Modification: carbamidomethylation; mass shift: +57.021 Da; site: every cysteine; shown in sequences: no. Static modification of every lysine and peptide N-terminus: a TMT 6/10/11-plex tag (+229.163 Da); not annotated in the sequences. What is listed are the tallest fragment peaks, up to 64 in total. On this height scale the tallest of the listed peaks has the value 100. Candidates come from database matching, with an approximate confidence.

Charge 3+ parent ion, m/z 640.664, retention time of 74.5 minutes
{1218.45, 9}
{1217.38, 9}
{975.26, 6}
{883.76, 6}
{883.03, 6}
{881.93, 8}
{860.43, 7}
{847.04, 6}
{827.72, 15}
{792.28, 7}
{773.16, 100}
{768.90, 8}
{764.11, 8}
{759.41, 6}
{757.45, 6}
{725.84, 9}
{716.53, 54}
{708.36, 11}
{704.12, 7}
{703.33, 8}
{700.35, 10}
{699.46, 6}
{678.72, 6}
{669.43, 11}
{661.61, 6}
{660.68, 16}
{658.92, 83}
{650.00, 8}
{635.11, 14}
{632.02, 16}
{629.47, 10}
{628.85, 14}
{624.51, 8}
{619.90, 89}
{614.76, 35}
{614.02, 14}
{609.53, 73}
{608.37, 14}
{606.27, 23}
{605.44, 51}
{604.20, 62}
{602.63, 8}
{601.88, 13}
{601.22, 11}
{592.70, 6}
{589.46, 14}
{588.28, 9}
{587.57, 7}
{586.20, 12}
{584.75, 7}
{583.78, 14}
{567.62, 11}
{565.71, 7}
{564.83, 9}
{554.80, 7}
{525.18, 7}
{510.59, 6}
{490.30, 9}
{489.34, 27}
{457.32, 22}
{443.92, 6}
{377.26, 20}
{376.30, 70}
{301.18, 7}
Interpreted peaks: y1 376.30; y2 489.34; y3 604.20; y4 703.33; b1 301.18; b3 457.32; b10 1217.38; b10++ 609.53; b11++ 658.92; b12++ 716.53; b13++ 773.16; b11-H2O++ 650.00; b13-H2O++ 764.11; y1 13C 377.26; y2 13C 490.30
Best match: AGVGPSCDDEVDLK [almost certain]
Modifications: only the fixed ones
Elemental formula: C75[13C]8H136N18[15N]2O29S
Intensity explained: 48%
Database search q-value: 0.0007
Protein match: Alpha-ketoglutarate-dependent dioxygenase FTO (Fto, Q8BGW1)
Residues: 178-191

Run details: Organism of origin: Mus musculus. The digestion used trypsin. The data were collected using CID fragmentation. MS2 resolution: low (0.5 m/z tolerance).